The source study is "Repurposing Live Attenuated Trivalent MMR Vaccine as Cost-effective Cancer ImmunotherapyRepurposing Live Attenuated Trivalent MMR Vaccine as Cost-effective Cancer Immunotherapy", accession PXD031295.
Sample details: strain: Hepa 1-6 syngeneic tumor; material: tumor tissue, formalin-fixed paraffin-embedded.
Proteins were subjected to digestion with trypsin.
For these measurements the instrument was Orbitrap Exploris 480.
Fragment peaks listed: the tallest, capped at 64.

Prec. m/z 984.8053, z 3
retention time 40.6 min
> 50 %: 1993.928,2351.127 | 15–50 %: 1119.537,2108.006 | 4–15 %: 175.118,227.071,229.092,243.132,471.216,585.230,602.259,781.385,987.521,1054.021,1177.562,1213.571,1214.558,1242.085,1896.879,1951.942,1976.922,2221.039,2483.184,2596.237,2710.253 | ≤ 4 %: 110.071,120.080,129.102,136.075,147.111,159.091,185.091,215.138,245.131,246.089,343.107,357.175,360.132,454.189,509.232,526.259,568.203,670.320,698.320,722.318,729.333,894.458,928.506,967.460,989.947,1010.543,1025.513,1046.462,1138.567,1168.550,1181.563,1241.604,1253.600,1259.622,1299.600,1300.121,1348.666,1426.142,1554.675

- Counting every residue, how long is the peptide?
  The peptide has 26 residues.

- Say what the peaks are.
  175.12: y1 +R, 722.32: y6, 1213.57: y11, 729.33: y13^2 +ED, 1554.68: y14 +P, 1896.88: y17 +SVR, 1993.93: y18 +P, 1054.02: y19^2 +L, 1119.54: y20^2 +M, 2351.13: y21 +L, 1241.60: y22^2 +M, 2596.24: y23 +N, 2710.25: y24 +N, 243.13: b2 +LE, 357.18: b3 +N, 471.22: b4 +N, 602.26: b5 +M, 1976.92: y18-17, 2221.04: y20-17, 454.19: b4-17, 585.23: b5-17, 698.32: b6-17, 1951.94: b18-17, 215.14: a2, 185.09: PS internal, 229.09: NN internal, 245.13: ML internal, 246.09: NM internal, 360.13: NNM internal, 136.08: imm(Y)

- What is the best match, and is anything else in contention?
  LENNMLMLPSVRPEDAGTYVC(+57.02)TATNR, probability 99%

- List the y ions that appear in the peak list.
  y1, y6, y11, y13, y14, y17, y18, y19, y20, y21, y22, y23 and y24.

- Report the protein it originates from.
  Basement membrane-specific heparan sulfate proteoglycan core protein (Hspg2, Q05793), residues 2942 to 2967.

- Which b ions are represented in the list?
  b2, b3, b4 and b5.

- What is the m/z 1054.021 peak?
  It is y19^2 at m/z 1054.021: the last 19 residues (LPSVRPEDAGTYVCTATNR), charge 2+.